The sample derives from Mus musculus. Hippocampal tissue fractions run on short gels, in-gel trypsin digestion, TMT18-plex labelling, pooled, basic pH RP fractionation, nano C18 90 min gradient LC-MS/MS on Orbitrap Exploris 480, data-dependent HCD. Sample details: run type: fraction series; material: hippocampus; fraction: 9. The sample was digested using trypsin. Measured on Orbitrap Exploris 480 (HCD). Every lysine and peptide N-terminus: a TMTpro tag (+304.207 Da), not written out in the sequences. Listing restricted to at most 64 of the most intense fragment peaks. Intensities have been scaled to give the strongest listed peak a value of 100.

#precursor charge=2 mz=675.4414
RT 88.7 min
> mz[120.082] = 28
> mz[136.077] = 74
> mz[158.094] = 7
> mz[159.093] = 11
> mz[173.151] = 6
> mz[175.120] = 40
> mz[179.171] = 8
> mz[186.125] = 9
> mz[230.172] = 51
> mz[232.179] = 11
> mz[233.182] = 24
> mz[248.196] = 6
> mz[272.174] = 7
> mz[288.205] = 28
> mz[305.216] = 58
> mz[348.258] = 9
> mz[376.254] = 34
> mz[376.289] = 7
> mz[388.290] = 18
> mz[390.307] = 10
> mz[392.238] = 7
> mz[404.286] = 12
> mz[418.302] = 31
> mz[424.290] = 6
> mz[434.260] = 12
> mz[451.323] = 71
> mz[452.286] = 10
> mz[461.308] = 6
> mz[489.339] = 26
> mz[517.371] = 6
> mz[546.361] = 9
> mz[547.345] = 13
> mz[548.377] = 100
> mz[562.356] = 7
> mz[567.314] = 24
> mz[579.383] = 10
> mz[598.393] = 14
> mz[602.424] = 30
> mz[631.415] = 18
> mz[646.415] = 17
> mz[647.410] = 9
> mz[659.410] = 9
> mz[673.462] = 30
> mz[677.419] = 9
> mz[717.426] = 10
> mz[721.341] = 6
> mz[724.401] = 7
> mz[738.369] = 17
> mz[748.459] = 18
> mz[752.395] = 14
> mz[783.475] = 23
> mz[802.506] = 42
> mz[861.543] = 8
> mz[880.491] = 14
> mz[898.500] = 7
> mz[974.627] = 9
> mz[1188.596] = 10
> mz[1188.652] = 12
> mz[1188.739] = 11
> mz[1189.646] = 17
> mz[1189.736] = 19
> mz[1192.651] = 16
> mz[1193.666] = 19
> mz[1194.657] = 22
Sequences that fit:
- ALLAEPK (confident, 99%)
Mods: only the fixed ones
Molecular formula: C50[13C]14H110N10[15N]4O16
Theoretical neutral mass: 1348.8575 Da
Mass error: +7.9 ppm
Intensity explained: 37%
Backbone bonds with an ion: 6 of 6
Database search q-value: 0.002
Species: Mus musculus
Peaks accounted for: intact tag (305.216), a1 (348.258), b1 (376.254), y1 (451.323), b2 (489.339), y2 (548.377), b3 (602.424), y3-18 (659.410), b4 (673.462), y3 (677.419), y4 (748.459), b5 (802.506), y5 (861.543), y6 (974.627)